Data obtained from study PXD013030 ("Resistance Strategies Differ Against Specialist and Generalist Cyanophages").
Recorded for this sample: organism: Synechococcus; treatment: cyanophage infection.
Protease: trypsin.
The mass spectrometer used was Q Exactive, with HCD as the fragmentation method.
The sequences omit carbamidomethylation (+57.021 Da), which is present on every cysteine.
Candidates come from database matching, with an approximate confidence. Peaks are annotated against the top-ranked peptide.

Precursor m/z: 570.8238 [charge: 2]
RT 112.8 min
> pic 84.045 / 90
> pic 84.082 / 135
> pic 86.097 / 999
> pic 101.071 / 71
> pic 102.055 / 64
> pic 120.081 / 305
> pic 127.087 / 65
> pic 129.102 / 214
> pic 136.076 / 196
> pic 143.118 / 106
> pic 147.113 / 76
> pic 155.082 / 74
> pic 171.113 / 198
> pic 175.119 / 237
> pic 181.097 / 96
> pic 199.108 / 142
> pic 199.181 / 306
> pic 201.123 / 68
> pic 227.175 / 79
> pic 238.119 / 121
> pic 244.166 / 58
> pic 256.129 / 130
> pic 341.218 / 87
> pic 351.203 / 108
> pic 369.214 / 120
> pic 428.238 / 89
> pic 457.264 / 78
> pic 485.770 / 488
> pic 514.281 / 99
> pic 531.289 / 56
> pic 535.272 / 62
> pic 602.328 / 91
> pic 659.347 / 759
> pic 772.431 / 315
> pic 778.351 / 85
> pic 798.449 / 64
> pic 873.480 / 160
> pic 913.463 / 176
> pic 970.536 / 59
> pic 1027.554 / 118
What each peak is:
175.119 y1
531.289 y4
602.328 y5
659.347 y6
772.431 y7
873.480 y8
970.536 y9
485.770 y9(2+)
1027.554 y10
514.281 y10(2+)
171.113 b2
369.214 b4
428.238 y8-H2O(2+)
351.203 b4-H2O
143.118 a2
341.218 a4
127.087 internal GP-CO
155.082 internal GP
181.097 internal PT-H2O
199.108 internal PT
238.119 internal GPT-H2O
256.129 internal GPT
84.045 E-H2O immonium
86.097 L/I immonium
102.055 E immonium
Call: IGPTLGAENIR (confidence 99%)
PTMs: none
Chemical formula: C49H85N15O16
Calculated mass: 1139.6299 Da
Backbone bonds with an ion: 8 of 10
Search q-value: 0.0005
Neutral mass: 1139.633 Da
Peptide ends: one end was not made by the enzyme
Residues the ladder does not order: E8-I10